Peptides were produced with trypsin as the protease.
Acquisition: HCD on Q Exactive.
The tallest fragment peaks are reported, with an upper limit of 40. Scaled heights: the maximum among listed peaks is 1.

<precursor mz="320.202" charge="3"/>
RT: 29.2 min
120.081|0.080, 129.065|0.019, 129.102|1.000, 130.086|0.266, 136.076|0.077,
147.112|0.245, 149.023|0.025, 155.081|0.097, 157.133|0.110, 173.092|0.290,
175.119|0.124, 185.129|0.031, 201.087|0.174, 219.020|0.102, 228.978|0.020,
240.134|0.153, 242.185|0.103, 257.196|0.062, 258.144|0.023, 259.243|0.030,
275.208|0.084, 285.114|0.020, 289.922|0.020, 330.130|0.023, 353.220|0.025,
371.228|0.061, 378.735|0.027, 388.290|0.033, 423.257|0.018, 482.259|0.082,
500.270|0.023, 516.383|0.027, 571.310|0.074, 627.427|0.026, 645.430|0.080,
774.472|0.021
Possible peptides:
- LAEEKIKK, probability 99%
Modifications: none; Share of listed intensity explained: 61%; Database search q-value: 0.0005; Order taken from the database: none
Interpreted peaks:
129.102 → y1-H2O
130.086 → y1-NH3
147.112 → y1
157.133 → a2
185.129 → b2
257.196 → y2-H2O
275.208 → y2
330.130 → int AEE
353.220 → int EKI-H2O
371.228 → int EKI
378.735 → y6-H2O²⁺
388.290 → y3
423.257 → y7²⁺
500.270 → int EEKI
516.383 → y4
571.310 → b5
627.427 → y5-H2O
645.430 → y5
774.472 → y6